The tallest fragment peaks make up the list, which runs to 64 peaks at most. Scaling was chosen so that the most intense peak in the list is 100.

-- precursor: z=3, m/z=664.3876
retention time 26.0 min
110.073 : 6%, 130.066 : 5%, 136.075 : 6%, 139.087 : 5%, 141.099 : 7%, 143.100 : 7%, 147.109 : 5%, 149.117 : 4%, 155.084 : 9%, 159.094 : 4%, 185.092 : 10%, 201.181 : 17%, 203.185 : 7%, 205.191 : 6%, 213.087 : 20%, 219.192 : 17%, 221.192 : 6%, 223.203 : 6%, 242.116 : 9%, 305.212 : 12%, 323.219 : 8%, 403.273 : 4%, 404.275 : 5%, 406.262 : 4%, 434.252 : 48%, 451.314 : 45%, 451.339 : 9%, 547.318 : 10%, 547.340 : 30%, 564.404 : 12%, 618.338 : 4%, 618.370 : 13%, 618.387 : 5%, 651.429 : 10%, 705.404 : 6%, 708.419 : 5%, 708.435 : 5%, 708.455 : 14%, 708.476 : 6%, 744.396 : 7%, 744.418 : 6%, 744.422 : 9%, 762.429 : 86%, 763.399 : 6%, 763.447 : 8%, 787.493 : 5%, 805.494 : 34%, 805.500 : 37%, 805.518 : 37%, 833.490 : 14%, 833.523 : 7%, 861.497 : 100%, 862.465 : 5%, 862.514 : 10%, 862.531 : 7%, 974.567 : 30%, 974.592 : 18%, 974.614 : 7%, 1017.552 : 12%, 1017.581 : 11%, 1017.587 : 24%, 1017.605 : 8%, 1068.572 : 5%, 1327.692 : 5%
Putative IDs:
1. [iTRAQ8plex]-EIASGVIPDPGSLK[iTRAQ8plex]: 99%
Modifications: an iTRAQ 8-plex tag on the N-terminus and an iTRAQ 8-plex tag on K14; Chemical formula: C75[13C]14H151N21[15N]2O27; Monoisotopic mass: 1990.1560 Da; Mass error: -7.5 ppm; Matched intensity: 55%; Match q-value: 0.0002; Source protein: Water stress and hypersensitive response domain-containing protein (Ahy_A04g018088, A0A445DCU0); Location: 97-110; Taxon: Arachis hypogaea; Observed mass: 1990.141 Da; Order not shown by the fragments: P8-D9
Peaks accounted for:
451.314 y1
564.404 y2
651.429 y3
708.455 y4
805.500 y5
1017.587 y7
434.252 b1
547.340 b2
618.370 b3
705.404 b4
762.429 b5
861.497 b6
974.592 b7
787.493 y5-H2O
744.418 b5-H2O
406.262 a1
185.092 internal PD-CO
213.087 internal PD
305.212 whole tag

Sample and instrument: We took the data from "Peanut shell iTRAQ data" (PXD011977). Source species: Arachis hypogaea. The sample: run type: fraction series; material: shell; extract: high-pH reversed-phase peptide fraction; itraq channels: mixed treatment conditions. Cleavage enzyme: trypsin. Mass spectrometer used: TripleTOF 5600.